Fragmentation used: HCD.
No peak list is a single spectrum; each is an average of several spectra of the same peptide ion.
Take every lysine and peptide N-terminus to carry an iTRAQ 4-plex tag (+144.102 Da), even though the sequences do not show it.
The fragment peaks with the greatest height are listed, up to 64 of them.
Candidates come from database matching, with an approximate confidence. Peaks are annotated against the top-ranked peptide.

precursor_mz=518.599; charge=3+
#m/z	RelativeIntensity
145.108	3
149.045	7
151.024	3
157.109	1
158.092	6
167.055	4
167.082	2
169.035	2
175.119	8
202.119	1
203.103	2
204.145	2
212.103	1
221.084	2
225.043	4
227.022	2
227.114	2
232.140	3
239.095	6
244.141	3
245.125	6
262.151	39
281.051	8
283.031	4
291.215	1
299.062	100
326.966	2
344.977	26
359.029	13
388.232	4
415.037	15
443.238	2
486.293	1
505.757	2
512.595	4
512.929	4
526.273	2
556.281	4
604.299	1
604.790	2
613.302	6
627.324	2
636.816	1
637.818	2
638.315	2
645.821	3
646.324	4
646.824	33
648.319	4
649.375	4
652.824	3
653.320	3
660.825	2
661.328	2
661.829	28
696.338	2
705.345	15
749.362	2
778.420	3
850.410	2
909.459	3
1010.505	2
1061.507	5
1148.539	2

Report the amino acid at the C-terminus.
Arginine, written R.

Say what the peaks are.
| m/z | ion |
|---|---|
| 175.119 | y1 +R |
| 262.151 | y2 +S |
| 649.375 | y4 +KD |
| 778.420 | y5 +E |
| 909.459 | y6 +M |
| 1010.505 | y7 +T |
| 505.757 | y7++ |
| 556.281 | y8++ +T |
| 613.302 | y9++ +N |
| 661.829 | y10++ +P |
| 232.140 | b1 +S |
| 443.238 | b3 +PN |
| 646.824 | b9++ |
| 157.109 | y1-H2O |
| 158.092 | y1-NH3 |
| 244.141 | y2-H2O |
| 245.125 | y2-NH3 |
| 604.299 | y9-H2O++ |
| 604.790 | y9-NH3++ |
| 652.824 | y10-H2O++ |
| 653.320 | y10-NH3++ |
| 526.273 | b4-H2O |
| 627.324 | b5-H2O |
| 637.818 | b9-H2O++ |
| 638.315 | b9-NH3++ |
| 204.145 | a1 |
| 512.595 | precursor-H2O+++ |
| 512.929 | precursor-NH3+++ |
| 203.103 | TT internal |
| 212.103 | PN internal |
| 388.232 | KD internal |
| 648.319 | MEKD internal |
| 145.108 | whole tag |

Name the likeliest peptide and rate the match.
SPNTTMEKDSR
Estimated probability: 0.99

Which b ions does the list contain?
b1, b3 and b9.

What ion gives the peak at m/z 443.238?
That's b3 at m/z 443.238, in other words the first 3 residues (SPN), charge 1+.